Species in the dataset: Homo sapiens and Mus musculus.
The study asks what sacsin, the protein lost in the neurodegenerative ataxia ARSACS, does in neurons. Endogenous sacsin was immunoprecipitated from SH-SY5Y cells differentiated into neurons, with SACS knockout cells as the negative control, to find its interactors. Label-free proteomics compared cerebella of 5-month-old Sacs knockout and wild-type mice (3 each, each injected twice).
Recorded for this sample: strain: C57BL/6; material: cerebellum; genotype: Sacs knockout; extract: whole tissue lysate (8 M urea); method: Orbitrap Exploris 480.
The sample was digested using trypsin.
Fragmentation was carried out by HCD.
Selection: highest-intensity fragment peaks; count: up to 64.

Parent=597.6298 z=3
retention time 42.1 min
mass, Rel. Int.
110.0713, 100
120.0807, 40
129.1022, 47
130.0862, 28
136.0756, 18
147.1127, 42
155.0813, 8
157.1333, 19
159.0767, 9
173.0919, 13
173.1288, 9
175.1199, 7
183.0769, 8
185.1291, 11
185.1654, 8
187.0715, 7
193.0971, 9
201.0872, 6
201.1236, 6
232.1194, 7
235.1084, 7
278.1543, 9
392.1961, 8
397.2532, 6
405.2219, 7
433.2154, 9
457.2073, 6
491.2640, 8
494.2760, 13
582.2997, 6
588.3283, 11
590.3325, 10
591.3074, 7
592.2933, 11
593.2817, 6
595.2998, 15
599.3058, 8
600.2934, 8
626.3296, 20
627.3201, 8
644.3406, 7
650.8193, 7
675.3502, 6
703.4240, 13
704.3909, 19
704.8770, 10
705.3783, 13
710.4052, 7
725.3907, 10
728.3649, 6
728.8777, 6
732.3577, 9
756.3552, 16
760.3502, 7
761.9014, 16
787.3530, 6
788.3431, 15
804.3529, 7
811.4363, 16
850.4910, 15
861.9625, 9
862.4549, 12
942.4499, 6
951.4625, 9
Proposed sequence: YREW(diox)HHFLVVNMK - very likely
Modifications: dioxidation on W4
Calculated monoisotopic mass: 1789.8722 Da
Backbone bonds with an ion: 8 of 12
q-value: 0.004
Labelled peaks:
  147.11 y1
  278.15 y2
  392.20 y3
  491.26 y4
  590.33 y5
  703.42 y6
  850.49 y7
  494.28 y8++
  804.35 b5
  650.82 b9++
  129.10 y1-H2O
  130.09 y1-NH3
  110.07 imm H
  120.08 imm F
  136.08 imm Y